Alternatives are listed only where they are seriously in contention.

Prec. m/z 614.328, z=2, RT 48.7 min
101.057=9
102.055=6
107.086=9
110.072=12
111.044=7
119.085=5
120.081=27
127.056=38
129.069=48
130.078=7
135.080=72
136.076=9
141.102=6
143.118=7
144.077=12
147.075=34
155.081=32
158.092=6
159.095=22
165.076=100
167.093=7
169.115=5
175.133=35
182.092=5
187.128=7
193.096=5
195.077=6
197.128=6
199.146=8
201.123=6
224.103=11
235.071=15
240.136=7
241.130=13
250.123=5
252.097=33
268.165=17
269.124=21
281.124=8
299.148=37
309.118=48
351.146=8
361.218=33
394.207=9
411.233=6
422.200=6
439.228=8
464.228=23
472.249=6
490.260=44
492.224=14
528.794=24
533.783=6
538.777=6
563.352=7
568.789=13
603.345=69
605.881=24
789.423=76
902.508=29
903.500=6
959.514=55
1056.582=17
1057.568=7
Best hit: (+57.02)-NPGLWLESVR
Assignment confidence: 0.35
Runners-up: something unlisted (confidence 0.65)
Matched peaks:
- y3, 361.218
- y4, 490.260
- y5, 603.345
- y6, 789.423
- y7, 902.508
- y9, 1056.582
- y9 2+, 528.794
- b2, 269.124
- b4, 439.228
- y1-NH3, 158.092
- y4-H2O, 472.249
- b2-NH3, 252.097
- b3-NH3, 309.118
- b4-NH3, 422.200
- a1, 144.077
- a2, 241.130
- a4, 411.233
- int PG, 155.081
- int PGL, 268.165
- immonium E, 102.055

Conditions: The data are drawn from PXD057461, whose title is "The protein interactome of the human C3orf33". This sample is of Homo sapiens origin. The enzyme used for digestion was trypsin. The mass spectrometer used for acquisition was Q Exactive.